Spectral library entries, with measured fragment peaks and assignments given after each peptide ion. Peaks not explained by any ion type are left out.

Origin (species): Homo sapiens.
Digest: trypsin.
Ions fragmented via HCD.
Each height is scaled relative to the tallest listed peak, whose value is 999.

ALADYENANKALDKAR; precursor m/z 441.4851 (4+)
136.076 445 imm(Y)
157.133 999 a2
159.076 133 int. AD-CO
175.119 84 y1
185.128 401 b2
187.071 175 int. AD
246.156 62 y2
265.118 96 int. YE-CO
293.112 69 int. YE
374.251 181 y3
458.272 75 y8^2
464.912 190 y12^3
489.277 164 y4
493.792 81 y9^2
503.257 100 y13^3
503.589 126 y13^3 13C
526.934 222 y14^3
527.267 241 y14^3 13C
542.297 98 y10-NH3^2
550.812 454 y10^2
602.362 136 y5
606.329 132 y11-H2O^2
615.333 533 y11^2
673.401 202 y6
688.349 55 y12-NH3^2
688.850 75 y12-NH3^2 13C
696.864 518 y12^2
745.870 89 y13-NH3^2
754.377 402 y13^2
789.896 94 y14^2
801.494 60 y7
915.541 69 y8
Certainty: 99%